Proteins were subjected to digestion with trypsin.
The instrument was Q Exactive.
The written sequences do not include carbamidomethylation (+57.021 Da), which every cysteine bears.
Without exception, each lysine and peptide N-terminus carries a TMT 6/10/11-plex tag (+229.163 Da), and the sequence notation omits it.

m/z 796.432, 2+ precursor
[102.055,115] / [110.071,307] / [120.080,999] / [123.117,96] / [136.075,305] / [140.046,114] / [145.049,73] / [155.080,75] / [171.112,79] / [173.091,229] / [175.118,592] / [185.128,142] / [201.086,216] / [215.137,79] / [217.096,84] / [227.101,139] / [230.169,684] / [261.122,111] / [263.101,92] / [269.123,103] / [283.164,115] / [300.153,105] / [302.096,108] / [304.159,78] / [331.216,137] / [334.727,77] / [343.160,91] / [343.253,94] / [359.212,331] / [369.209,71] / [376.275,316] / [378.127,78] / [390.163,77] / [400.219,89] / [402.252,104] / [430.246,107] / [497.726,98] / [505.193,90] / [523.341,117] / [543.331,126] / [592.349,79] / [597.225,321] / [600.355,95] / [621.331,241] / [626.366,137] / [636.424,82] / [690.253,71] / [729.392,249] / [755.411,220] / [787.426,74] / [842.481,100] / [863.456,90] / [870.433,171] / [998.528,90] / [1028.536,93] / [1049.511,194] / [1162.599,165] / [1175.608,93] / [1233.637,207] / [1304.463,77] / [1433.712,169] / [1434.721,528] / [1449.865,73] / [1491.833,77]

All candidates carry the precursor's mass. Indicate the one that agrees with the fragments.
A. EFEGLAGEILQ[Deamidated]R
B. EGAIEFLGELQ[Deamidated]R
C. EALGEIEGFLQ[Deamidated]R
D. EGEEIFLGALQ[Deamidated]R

Final answer: C, EALGEIEGFLQ[Deamidated]R.

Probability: 99%
Ion assignments:
mz,ion
102.055,imm(E)
120.080,imm(F)
175.118,y1
230.169,intact tag
300.153,int LGE
304.159,y2
331.216,a1
359.212,b1
400.219,y3-NH3
402.252,a2
430.246,b2
543.331,b3
600.355,b4
621.331,y5
729.392,b5
787.426,precursor-H2O^2
842.481,b6
863.456,y7
1028.536,b8
1049.511,y9
1162.599,y10
1175.608,b9
1233.637,y11